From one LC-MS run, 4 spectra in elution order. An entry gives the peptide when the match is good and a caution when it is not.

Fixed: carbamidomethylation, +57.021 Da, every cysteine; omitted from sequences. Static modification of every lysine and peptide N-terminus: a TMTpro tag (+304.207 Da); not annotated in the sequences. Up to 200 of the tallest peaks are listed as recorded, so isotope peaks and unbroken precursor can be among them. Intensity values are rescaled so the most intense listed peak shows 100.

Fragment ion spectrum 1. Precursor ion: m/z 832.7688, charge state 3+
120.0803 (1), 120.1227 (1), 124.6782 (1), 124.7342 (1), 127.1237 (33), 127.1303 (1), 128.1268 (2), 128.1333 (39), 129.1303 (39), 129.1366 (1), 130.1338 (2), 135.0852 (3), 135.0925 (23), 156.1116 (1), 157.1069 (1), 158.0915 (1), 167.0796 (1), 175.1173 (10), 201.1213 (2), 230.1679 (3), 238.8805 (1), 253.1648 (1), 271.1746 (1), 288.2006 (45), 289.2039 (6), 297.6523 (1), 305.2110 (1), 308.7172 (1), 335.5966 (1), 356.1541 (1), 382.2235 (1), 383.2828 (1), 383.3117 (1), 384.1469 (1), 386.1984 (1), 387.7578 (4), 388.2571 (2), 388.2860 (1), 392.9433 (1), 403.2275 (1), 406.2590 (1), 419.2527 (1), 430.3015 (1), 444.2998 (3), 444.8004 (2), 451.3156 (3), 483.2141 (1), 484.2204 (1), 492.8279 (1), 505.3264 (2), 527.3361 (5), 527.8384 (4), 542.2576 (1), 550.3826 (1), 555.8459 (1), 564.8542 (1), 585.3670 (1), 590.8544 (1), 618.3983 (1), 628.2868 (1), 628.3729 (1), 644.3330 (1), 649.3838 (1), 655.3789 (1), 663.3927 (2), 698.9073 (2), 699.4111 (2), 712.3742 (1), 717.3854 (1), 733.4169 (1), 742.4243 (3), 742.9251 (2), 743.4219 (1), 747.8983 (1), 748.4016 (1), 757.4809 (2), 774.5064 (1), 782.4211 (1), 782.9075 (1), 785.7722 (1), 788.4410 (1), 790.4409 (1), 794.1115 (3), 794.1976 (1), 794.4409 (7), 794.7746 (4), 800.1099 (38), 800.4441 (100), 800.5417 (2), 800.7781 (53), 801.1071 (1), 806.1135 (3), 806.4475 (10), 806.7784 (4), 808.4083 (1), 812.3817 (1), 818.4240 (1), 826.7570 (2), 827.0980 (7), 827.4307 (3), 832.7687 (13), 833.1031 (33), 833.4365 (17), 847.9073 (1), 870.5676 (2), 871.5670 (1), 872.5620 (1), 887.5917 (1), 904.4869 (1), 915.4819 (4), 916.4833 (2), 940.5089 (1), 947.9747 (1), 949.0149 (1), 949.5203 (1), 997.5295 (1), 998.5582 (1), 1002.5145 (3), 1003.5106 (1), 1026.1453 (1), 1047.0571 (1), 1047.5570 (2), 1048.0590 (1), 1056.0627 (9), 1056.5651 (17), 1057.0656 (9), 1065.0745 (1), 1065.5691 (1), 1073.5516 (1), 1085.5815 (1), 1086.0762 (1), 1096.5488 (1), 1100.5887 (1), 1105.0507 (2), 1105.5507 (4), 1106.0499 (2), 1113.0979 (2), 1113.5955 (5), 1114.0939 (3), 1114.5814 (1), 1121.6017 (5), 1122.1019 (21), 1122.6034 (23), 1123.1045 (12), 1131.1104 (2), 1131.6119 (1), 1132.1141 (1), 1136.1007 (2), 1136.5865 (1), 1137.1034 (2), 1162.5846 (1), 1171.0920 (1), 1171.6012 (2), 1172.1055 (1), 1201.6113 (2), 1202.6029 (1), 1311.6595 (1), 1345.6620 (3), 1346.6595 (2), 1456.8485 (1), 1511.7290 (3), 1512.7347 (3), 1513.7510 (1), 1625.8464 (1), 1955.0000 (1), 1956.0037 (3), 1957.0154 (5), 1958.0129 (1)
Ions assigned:
175.1173: y1+
288.2006: y2+
403.2275: y3+
717.3854: y7+
818.4240: y8+
915.4819: y9+
1002.5145: y10+
1073.5516: y11+
1201.6113: y13+
1345.6620: y15+
406.2590: b1+
505.3264: b2+
774.5064: b4+
387.7578: b4++
887.5917: b5+
444.2998: b5++
492.8279: b6++
712.3742: b11++
747.8983: b12++
1105.0507: b20++
157.1069: y1-H2O+
158.0915: y1-NH3+
271.1746: y2-NH3+
386.1984: y3-NH3+
1511.7290: y17-H3PO4+
757.4809: b4-NH3+
870.5676: b5-NH3+
527.3361: b7-H3PO4++
555.8459: b8-H3PO4++
663.3927: b11-H3PO4++
698.9073: b12-H3PO4++
742.4243: b13-H3PO4++
782.9075: b13-NH3++
949.0149: b18-H3PO4++
998.5582: b19-H3PO4++
1056.0627: b20-H3PO4++
1096.5488: b20-NH3++
800.1099: parent-H3PO4+++
827.0980: parent-NH3+++
832.7687: parent+++
305.2110: whole tag
127.1237: tag reporter
127.1303: tag reporter
128.1268: tag reporter
128.1333: tag reporter
129.1303: tag reporter
129.1366: tag reporter
130.1338: tag reporter
289.2039: y2+ isotope
388.2571: b4++ isotope
444.8004: b5++ isotope
527.8384: b7-H3PO4++ isotope
699.4111: b12-H3PO4++ isotope
742.9251: b13-H3PO4++ isotope
743.4219: b13-H3PO4++ 2nd isotope
748.4016: b12++ isotope
800.4441: parent-H3PO4+++ isotope
800.7781: parent-H3PO4+++ 2nd isotope
801.1071: parent-H3PO4+++ 3rd isotope
827.4307: parent-NH3+++ isotope
833.1031: parent+++ isotope
833.4365: parent+++ 2nd isotope
871.5670: b5-NH3+ isotope
916.4833: y9+ isotope
949.5203: b18-H3PO4++ isotope
1003.5106: y10+ isotope
1056.5651: b20-H3PO4++ isotope
1057.0656: b20-H3PO4++ 2nd isotope
1105.5507: b20++ isotope
1106.0499: b20++ 2nd isotope
1346.6595: y15+ isotope
1512.7347: y17-H3PO4+ isotope
1513.7510: y17-H3PO4+ 2nd isotope
Best match: TVIRLPS(+79.97)GSGAASPTGSAVDIR (confidence 99%)
Protein: Neuroblast differentiation-associated protein AHNAK (AHNAK, Q09666)

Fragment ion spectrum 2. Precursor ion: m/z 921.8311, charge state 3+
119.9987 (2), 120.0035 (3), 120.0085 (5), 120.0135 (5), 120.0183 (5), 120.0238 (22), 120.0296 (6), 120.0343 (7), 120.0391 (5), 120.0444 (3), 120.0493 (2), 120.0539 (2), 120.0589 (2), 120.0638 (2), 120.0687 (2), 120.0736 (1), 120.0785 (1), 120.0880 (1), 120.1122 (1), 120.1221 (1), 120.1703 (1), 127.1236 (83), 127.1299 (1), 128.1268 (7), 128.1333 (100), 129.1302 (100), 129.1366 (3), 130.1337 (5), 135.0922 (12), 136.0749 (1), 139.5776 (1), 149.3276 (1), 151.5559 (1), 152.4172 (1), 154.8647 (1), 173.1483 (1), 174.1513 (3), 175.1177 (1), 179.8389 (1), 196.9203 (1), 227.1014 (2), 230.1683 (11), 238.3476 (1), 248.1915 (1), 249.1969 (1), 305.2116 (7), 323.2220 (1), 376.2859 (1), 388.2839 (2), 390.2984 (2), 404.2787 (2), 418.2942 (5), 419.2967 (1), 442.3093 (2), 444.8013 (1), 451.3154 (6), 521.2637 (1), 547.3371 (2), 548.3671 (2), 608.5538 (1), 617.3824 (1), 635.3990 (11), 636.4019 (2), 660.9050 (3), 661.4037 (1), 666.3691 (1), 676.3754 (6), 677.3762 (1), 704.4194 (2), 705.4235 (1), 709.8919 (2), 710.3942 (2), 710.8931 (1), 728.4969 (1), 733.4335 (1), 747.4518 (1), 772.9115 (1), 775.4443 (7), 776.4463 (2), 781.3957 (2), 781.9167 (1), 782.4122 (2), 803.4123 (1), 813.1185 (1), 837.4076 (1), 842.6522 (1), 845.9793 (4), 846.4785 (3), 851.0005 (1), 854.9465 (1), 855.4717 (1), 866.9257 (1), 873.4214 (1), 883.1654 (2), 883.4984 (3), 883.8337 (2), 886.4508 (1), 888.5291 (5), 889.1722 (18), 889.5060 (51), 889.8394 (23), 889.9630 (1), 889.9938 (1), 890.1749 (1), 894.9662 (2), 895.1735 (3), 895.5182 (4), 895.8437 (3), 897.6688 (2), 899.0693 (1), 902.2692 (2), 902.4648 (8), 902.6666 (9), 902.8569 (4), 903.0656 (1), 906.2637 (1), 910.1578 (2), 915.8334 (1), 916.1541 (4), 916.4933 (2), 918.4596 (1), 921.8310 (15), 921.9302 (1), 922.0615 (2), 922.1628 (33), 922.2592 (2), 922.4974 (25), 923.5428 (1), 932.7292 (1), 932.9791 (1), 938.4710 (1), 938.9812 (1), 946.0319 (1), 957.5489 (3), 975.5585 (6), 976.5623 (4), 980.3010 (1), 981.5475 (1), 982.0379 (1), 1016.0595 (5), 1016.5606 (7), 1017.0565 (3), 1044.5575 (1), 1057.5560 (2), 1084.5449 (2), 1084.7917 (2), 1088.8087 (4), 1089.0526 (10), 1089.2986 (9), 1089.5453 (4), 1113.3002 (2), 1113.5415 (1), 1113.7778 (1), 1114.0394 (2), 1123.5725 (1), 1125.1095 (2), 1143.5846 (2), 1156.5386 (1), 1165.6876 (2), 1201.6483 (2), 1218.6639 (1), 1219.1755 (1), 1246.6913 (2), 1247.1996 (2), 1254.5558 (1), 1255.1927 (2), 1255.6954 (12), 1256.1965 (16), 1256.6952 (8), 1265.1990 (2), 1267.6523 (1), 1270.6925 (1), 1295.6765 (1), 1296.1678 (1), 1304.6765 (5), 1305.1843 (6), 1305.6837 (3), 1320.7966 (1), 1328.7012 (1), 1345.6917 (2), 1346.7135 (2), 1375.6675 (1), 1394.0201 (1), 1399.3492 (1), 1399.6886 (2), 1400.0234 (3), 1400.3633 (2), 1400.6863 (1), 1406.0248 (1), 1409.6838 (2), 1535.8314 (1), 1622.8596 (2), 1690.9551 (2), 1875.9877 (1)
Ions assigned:
451.3154: y1+
635.3990: y3+
709.8919: y7++
781.9167: y9++
894.9662: y11++
938.4710: y12++
1044.5575: y14++
418.2942: b1+
547.3371: b2+
676.3754: b3+
775.4443: b4+
888.5291: b5+
975.5585: b6+
1201.6483: b8+
1345.6917: b10+
981.5475: b13++
617.3824: y3-H2O+
704.4194: y4-H3PO4+
1320.7966: y7-H3PO4+
660.9050: y7-H3PO4++
772.9115: y9-H2O++
1690.9551: y11-H3PO4+
845.9793: y11-H3PO4++
886.4508: y11-NH3++
946.0319: y13-H3PO4++
957.5489: b6-H2O+
1016.0595: b14-H3PO4++
390.2984: a1+
747.4518: a4+
889.1722: parent-H3PO4+++
915.8334: parent-H2O+++
916.1541: parent-NH3+++
921.8310: parent+++
305.2116: whole tag
127.1236: tag reporter
127.1299: tag reporter
128.1268: tag reporter
128.1333: tag reporter
129.1302: tag reporter
129.1366: tag reporter
130.1337: tag reporter
419.2967: b1+ isotope
636.4019: y3+ isotope
661.4037: y7-H3PO4++ isotope
677.3762: b3+ isotope
705.4235: y4-H3PO4+ isotope
710.3942: y7++ isotope
710.8931: y7++ 2nd isotope
776.4463: b4+ isotope
782.4122: y9++ isotope
846.4785: y11-H3PO4++ isotope
889.5060: parent-H3PO4+++ isotope
889.8394: parent-H3PO4+++ 2nd isotope
890.1749: parent-H3PO4+++ 3rd isotope
916.4933: parent-NH3+++ isotope
922.1628: parent+++ isotope
922.4974: parent+++ 2nd isotope
976.5623: b6+ isotope
1016.5606: b14-H3PO4++ isotope
1017.0565: b14-H3PO4++ 2nd isotope
Best match: IEEVLSPEGSPSKS(+79.97)PSK (confidence 85%) / IEEVLSPEGSPS(+79.97)KSPSK (confidence 10%)
The peaks do not settle the modification site.

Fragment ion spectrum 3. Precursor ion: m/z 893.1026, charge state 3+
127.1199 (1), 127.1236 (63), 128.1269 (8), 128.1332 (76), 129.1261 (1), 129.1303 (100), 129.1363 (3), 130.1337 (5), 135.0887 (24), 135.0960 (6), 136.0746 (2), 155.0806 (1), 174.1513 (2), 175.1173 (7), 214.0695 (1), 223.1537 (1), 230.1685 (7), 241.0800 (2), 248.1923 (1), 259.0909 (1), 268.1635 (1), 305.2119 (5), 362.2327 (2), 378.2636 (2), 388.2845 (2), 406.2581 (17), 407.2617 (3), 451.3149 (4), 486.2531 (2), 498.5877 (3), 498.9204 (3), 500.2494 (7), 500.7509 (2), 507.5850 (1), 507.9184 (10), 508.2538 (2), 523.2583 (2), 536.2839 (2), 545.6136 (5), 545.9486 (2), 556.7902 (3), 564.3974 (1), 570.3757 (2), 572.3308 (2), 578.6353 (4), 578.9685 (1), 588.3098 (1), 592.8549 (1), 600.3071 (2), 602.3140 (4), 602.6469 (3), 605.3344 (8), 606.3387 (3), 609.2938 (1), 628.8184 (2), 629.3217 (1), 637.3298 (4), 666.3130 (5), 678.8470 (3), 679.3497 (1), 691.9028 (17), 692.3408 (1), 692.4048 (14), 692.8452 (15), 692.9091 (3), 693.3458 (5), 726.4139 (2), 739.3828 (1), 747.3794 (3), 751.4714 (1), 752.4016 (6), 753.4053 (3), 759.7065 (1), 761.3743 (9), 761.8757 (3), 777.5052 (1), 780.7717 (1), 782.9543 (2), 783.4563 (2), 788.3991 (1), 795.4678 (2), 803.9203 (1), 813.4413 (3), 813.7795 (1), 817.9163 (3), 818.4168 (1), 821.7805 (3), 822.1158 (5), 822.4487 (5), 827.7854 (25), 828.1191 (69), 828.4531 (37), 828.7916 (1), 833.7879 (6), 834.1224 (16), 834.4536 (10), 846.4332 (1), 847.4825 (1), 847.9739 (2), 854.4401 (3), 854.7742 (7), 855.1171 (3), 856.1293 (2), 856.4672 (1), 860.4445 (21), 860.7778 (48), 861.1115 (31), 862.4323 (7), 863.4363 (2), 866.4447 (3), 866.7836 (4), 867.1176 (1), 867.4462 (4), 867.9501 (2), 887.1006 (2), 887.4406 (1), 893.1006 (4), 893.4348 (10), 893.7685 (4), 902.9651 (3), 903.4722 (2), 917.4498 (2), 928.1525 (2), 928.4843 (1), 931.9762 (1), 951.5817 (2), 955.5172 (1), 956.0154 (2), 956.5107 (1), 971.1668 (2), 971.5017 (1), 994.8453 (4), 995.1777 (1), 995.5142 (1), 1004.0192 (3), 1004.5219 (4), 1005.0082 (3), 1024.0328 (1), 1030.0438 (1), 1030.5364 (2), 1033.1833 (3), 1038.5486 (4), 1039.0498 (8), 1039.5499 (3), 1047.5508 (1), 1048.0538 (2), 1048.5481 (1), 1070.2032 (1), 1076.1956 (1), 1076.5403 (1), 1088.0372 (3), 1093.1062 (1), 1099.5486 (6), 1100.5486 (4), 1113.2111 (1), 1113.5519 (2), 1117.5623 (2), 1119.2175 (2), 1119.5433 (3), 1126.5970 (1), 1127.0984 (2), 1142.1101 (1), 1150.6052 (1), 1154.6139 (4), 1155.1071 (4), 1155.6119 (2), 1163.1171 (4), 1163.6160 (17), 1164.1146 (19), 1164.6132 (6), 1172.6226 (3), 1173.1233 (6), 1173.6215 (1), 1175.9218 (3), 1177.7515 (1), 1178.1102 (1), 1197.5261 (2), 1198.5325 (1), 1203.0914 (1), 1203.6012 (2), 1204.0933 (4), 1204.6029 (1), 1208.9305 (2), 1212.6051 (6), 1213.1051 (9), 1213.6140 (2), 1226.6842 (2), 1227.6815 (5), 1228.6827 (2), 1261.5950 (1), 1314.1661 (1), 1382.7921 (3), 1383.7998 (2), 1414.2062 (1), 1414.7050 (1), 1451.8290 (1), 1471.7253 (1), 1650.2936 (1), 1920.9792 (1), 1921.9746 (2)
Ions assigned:
175.1173: y1+
605.3344: y5+
752.4016: y6+
592.8549: y7++
1382.7921: y9+
691.9028: y9++
406.2581: b1+
588.3098: y5-NH3+
1451.8290: y10-H3PO4+
726.4139: y10-H3PO4++
782.9543: y11-H3PO4++
847.4825: y12-H3PO4++
955.5172: y14-H3PO4++
572.3308: b3-H3PO4+
788.3991: b5-H3PO4+
917.4498: b6-H3PO4+
1030.5364: b7-H3PO4+
1197.5261: b8-H3PO4+
378.2636: a1+
860.4445: parent-H3PO4+++
887.1006: parent-H2O+++
893.1006: parent+++
136.0746: immonium Y
305.2119: whole tag
127.1199: tag reporter
127.1236: tag reporter
128.1269: tag reporter
128.1332: tag reporter
129.1261: tag reporter
129.1303: tag reporter
129.1363: tag reporter
130.1337: tag reporter
407.2617: b1+ isotope
606.3387: y5+ isotope
692.4048: y9++ isotope
692.9091: y9++ 2nd isotope
753.4053: y6+ isotope
783.4563: y11-H3PO4++ isotope
860.7778: parent-H3PO4+++ isotope
861.1115: parent-H3PO4+++ 2nd isotope
887.4406: parent-H2O+++ isotope
893.4348: parent+++ isotope
893.7685: parent+++ 2nd isotope
956.0154: y14-H3PO4++ isotope
956.5107: y14-H3PO4++ 2nd isotope
1198.5325: b8-H3PO4+ isotope
1383.7998: y9+ isotope
Best match: TPS(+79.97)SEEIS(+79.97)PTKFPGLYR (confidence 85%) / TPSS(+79.97)EEIS(+79.97)PTKFPGLYR (confidence 10%)
The peaks do not settle the modification site.

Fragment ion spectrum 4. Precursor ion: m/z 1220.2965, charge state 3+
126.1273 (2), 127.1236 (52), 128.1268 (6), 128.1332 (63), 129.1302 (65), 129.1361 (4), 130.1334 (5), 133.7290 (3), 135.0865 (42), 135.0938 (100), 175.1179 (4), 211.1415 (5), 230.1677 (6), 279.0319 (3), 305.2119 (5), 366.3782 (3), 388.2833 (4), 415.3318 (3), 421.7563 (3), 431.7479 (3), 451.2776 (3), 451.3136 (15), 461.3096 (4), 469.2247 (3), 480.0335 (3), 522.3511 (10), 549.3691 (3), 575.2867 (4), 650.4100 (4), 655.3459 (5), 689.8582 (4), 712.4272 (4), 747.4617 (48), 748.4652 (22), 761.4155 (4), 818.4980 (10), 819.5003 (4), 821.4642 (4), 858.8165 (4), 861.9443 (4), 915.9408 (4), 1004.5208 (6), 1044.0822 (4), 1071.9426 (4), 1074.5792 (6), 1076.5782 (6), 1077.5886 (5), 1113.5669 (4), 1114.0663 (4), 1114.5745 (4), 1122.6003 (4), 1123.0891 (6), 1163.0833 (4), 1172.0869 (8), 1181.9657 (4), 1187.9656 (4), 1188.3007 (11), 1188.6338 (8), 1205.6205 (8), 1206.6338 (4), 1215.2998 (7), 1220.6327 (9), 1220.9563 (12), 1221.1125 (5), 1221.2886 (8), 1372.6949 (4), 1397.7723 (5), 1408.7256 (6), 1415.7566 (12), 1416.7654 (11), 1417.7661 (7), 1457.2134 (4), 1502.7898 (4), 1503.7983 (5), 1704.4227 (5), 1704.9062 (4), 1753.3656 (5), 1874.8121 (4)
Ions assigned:
451.3136: y1+
522.3511: y2+
650.4100: y3+
747.4617: y4+
818.4980: y5+
1076.5782: y7+
1205.6205: y8+
1415.7566: y10+
1502.7898: y11+
461.3096: b1+
655.3459: b9++
421.7563: b5-H3PO4++
689.8582: b10-H2O++
1113.5669: b19-H2O++
211.1415: int(PL)
469.2247: int(PLEE)
305.2119: whole tag
126.1273: tag reporter
127.1236: tag reporter
128.1268: tag reporter
128.1332: tag reporter
129.1302: tag reporter
129.1361: tag reporter
130.1334: tag reporter
748.4652: y4+ isotope
819.5003: y5+ isotope
1077.5886: y7+ isotope
1114.0663: b19-H2O++ isotope
1114.5745: b19-H2O++ 2nd isotope
1206.6338: y8+ isotope
1416.7654: y10+ isotope
1417.7661: y10+ 2nd isotope
1503.7983: y11+ isotope
Best match: RLS(+79.97)AQGQAISVVGSLSSMSPLEEEAPQAK (confidence 50%) / RLSAQGQAISVVGSLS(+79.97)SMSPLEEEAPQAK (confidence 10%) / RLSAQGQAISVVGSLSSMS(+79.97)PLEEEAPQAK (confidence 10%) / RLSAQGQAISVVGSLSS(+79.97)MSPLEEEAPQAK (confidence 10%) / something unlisted (confidence 20%)
The peaks do not settle the modification site.

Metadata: Species listed for the study: Homo sapiens and Bos taurus. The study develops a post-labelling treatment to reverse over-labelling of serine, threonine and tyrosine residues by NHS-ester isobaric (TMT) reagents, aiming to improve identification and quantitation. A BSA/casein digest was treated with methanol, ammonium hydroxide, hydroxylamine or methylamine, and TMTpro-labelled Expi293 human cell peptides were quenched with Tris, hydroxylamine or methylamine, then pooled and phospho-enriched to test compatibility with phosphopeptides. The digest was prepared with trypsin. Data were collected with HCD fragmentation on Orbitrap Ascend.